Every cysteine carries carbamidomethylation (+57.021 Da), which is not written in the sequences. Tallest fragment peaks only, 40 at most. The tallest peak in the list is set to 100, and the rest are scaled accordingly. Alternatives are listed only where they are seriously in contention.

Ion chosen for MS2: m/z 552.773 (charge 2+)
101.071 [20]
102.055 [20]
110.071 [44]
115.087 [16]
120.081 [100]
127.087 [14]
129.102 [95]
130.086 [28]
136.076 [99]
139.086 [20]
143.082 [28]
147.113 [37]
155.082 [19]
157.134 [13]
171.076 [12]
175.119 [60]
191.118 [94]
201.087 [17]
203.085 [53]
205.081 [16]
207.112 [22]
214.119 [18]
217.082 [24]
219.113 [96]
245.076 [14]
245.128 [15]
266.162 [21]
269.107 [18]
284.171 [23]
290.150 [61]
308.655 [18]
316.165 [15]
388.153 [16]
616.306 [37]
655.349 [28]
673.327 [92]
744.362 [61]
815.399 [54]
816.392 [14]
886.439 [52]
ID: AFAAAGPEQSR
Confidence: 0.99
Theoretical neutral mass: 1103.5360 Da
Matched intensity: 57%
Residues whose order the peaks leave open: A1-F2, P7-S10
What each peak is: immonium Q (101.071), immonium E (102.055), AA-CO internal (115.087), immonium F (120.081), GP-CO internal (127.087), AA internal (143.082), GP internal (155.082), y1 (175.119), a2 (191.118), AAA internal (214.119), b2 (219.113), b3 (290.150), y5 2+ (308.655), y5 (616.306), y6 (673.327), y7 (744.362), y8 (815.399), y9 (886.439)

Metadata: The sample derives from Neurospora crassa. Sample details: strain: FGSC 2489; genotype: wild type; medium: Vogel's salts, pre-grown on 2% sucrose; treatment: glucomannodextrins; dose: 2 mM; time: 2 minute. Protease for the digest: trypsin. Spectra were acquired on Q Exactive.